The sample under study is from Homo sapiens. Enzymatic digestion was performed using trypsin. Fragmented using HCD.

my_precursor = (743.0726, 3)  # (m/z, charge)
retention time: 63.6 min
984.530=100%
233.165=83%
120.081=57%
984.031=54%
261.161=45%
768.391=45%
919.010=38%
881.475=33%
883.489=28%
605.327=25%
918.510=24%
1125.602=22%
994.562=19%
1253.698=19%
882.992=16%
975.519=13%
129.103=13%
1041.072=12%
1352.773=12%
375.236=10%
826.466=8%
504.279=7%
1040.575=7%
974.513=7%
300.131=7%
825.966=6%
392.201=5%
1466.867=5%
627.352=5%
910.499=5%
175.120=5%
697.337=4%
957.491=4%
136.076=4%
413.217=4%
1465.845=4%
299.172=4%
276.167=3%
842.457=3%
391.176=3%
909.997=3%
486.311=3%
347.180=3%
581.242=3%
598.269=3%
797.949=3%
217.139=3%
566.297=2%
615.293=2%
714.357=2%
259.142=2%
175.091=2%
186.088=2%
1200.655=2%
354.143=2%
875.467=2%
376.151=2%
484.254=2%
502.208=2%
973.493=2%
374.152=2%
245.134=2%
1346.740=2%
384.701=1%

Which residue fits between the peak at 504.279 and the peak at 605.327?
Gap: 101.048 | Match: threonine (T) | Residue mass: 101.048

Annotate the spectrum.
175.120 (y(1)), 276.167 (y(2)), 375.236 (y(3)), 504.279 (y(4)), 605.327 (y(5)), 768.391 (y(6)), 384.701 (y(6)^2+), 881.475 (y(7)), 994.562 (y(8)), 1125.602 (y(9)), 1253.698 (y(10)), 627.352 (y(10)^2+), 1352.773 (y(11)), 1465.845 (y(12)), 825.966 (y(14)^2+), 882.992 (y(15)^2+), 918.510 (y(16)^2+), 984.031 (y(17)^2+), 1040.575 (y(18)^2+), 261.161 (b(2)), 392.201 (b(3)), 974.513 (b(9)), 1346.740 (b(12)), 259.142 (y(2)-NH3), 909.997 (y(16)-NH3^2+), 975.519 (y(17)-NH3^2+), 957.491 (b(9)-NH3), 233.165 (a(2)), 186.088 (AN internal), 217.139 (LM-CO internal), 245.134 (LM internal), 299.172 (GQL internal), 300.131 (NGQ internal), 374.152 (MANG internal), 413.217 (NGQL internal), 486.311 (KMLL internal), 120.081 (imm. F), 136.076 (imm. Y), 826.466 (y(14)^2+ isotope), 883.489 (y(15)^2+ isotope), 910.499 (y(16)-NH3^2+ isotope), 919.010 (y(16)^2+ isotope), 984.530 (y(17)^2+ isotope), 1041.072 (y(18)^2+ isotope)

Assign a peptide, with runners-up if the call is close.
1. FLMANGQLVKMLLYTEVTR [almost certain, 99%]

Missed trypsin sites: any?
Missed after K10; count 1.

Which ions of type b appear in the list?
b2, b3, b9 and b12.

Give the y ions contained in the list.
y1, y2, y3, y4, y5, y6, y7, y8, y9, y10, y11, y12, y14, y15, y16, y17 and y18.

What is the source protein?
Rab GDP dissociation inhibitor alpha (GDI1, P31150), residues 80 to 98 (not unique: other genes encoding it, 1).